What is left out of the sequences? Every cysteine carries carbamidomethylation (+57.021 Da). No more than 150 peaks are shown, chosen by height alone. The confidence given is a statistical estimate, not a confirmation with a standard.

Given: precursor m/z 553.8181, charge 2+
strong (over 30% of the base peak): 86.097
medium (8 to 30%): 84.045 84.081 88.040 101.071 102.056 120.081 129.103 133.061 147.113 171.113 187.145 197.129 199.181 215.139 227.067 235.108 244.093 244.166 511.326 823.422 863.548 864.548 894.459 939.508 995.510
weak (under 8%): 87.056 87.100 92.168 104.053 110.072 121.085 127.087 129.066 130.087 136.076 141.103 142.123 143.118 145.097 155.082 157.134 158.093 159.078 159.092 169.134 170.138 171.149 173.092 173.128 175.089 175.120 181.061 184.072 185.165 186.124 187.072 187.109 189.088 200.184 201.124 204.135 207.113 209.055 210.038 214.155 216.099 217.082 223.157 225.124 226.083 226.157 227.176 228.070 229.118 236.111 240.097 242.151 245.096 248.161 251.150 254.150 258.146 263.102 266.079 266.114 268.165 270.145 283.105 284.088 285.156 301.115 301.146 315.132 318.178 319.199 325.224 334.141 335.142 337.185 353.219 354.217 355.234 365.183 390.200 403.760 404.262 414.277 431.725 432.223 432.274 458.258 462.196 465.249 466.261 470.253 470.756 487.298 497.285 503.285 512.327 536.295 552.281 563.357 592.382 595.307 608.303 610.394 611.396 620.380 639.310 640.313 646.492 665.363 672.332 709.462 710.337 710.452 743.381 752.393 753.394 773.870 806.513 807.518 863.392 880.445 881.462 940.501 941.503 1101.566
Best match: DQGPVVPGLPK
Chance of being right: 0.99
Mods: none | Elemental formula: C50H83N13O15 | Calculated monoisotopic mass: 1105.6132 Da | Precursor error: +7.7 ppm | Matched intensity: 41% | Species: Mus musculus | Observed mass: 1105.622 Da | Stretches of unproven order: D1-Q2, G8-L9
Identified fragments:
imm(Q-17) 84.045
imm(K-17) 84.081
imm(L/I) 86.097
imm(L/I) M+1 87.100
a1 88.040
imm(Q) 101.071
y1-18 129.103
y1-17 130.087
y1 147.113
a2 216.099
b2-18 226.083
y2-18 226.157
b2-17 227.067
b2-17 M+1 228.070
b2 244.093
y2 244.166
b2 M+1 245.096
internal GPV 254.150
internal PGL 268.165
b3-18 283.105
b3-17 284.088
b3 301.115
internal GPVV 353.219
y7^2 355.234
y8^2 403.760
y8^2 M+1 404.262
y4 414.277
y9^2 432.274
y5 511.326
y5 M+1 512.327
internal PVVPGL 563.357
y6 610.394
y6 M+1 611.396
y7 709.462
y8 806.513
y8 M+1 807.518
Probable co-eluting peptide: ITALDEFATK [z=2] - b2 215.139, y2 248.161, y3 319.199, y5 595.307, y6 710.337, y7 823.422, y8 894.459, y9 995.510

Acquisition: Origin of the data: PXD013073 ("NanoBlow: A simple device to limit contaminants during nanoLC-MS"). Sample from Mus musculus. Experimental condition: material: brain tryptic digest; dose: 100 ng peptide injected. Protein cleavage by trypsin. Fragment spectra were generated by HCD and measured on Q Exactive.